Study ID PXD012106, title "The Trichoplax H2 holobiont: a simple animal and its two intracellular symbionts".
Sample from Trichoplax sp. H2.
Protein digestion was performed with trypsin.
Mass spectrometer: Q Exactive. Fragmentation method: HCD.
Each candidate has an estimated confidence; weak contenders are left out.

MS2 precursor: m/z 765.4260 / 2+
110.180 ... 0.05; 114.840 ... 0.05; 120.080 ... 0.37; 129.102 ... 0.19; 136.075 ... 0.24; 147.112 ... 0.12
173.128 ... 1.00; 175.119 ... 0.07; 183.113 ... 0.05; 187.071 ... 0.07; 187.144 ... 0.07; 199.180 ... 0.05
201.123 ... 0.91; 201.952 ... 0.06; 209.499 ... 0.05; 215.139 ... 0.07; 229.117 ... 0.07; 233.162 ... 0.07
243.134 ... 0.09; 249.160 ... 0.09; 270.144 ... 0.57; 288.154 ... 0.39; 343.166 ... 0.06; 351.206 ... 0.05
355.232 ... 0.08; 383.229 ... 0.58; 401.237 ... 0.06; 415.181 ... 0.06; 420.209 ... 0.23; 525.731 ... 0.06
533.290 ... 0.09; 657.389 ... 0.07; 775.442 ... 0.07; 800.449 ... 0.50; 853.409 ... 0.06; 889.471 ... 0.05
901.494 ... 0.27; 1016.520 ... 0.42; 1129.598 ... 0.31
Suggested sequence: SLSIIDTPGILSGEK
Estimated confidence: very strong
PTMs: none
Chemical formula: C67H116N16O24
Precursor mass error: +1.7 ppm
Backbone bonds with an ion: 9 of 14
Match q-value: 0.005
Termini: one end was not made by the enzyme
Residues the ladder does not order: S1-L2, P8-I10, S12-E14
Annotated peaks:
147.112 y1
420.209 y4
533.290 y5
800.449 y8
901.494 y9
1016.520 y10
1129.598 y11
201.123 b2
288.154 b3
401.237 b4
129.102 y1-H2O
183.113 b2-H2O
270.144 b3-H2O
383.229 b4-H2O
173.128 a2
187.071 internal GE
229.117 internal ID